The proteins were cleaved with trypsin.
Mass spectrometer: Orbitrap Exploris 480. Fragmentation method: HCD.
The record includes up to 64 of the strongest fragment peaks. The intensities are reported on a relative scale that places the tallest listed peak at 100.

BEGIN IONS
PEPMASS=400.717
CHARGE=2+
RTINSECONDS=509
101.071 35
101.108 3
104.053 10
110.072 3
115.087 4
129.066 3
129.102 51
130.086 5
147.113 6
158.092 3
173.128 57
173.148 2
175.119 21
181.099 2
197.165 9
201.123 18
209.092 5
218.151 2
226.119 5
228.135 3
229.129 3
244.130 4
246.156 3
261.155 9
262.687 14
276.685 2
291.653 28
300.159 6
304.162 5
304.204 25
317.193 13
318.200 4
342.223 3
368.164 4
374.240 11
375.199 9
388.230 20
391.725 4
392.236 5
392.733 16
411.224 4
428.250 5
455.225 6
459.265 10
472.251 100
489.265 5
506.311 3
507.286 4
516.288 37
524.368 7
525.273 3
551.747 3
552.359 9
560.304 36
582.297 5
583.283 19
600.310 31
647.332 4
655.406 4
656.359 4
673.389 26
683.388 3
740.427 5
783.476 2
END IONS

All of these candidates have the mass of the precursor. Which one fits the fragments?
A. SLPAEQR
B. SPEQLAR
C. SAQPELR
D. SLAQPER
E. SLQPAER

E fits best. Matches among the b and y ions: 3 for A, 2 for B, 1 for C, 4 for D and 6 for E.

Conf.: 99%
Peaks accounted for: 175.119 = y1, 304.162 = y2, 375.199 = y3, 472.251 = y4, 600.310 = y5, 201.123 = b2, 158.092 = y1-NH3, 455.225 = y4-NH3, 582.297 = y5-H2O, 583.283 = y5-NH3, 291.653 = y5-H2O^2, 173.128 = a2, 101.071 = Imm-Q
Likely co-fragmented peptide: KIADLNK/2 at m/z 401.25, with 147.113 = y1, 261.155 = y2, 374.240 = y3, 428.250 = b4, 489.265 = y4, 560.304 = y5, 673.389 = y6